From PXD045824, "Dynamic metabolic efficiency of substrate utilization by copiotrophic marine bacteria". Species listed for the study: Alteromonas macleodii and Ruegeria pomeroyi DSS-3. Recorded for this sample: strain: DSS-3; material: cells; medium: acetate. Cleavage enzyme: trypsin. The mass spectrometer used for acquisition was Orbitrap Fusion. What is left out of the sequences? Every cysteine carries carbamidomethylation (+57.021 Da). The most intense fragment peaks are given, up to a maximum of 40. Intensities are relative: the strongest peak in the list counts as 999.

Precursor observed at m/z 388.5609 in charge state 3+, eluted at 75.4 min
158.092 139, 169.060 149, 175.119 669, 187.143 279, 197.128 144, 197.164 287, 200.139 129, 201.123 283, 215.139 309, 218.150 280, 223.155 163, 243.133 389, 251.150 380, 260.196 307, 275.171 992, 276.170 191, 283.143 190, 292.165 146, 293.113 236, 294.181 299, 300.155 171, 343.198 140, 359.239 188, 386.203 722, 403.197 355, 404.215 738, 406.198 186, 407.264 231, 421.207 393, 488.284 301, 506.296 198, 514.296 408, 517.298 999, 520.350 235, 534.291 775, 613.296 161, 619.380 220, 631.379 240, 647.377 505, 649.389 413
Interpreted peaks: 218.150 -> y2 +AK | 275.171 -> y3 +G | 404.215 -> y4 +E | 517.298 -> y5 +L | 292.165 -> b2 +KY | 421.207 -> b3 +E | 534.291 -> b4 +L | 647.377 -> b5 +L | 200.139 -> y2-H2O | 201.123 -> y2-NH3 | 386.203 -> y4-H2O | 403.197 -> b3-H2O | 506.296 -> a4 | 619.380 -> a5 | 215.139 -> int(EL-CO) | 243.133 -> int(EL) | 293.113 -> int(YE) | 300.155 -> int(LEG) | 406.198 -> int(YEL)
Possible sequences: {"KYELLLEGAK": 0.99}
Monoisotopic mass: 1162.6598 Da
Error: +0.9 ppm
Explained intensity: 59%
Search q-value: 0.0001
Residues the ladder does not order: K1-Y2, A9-K10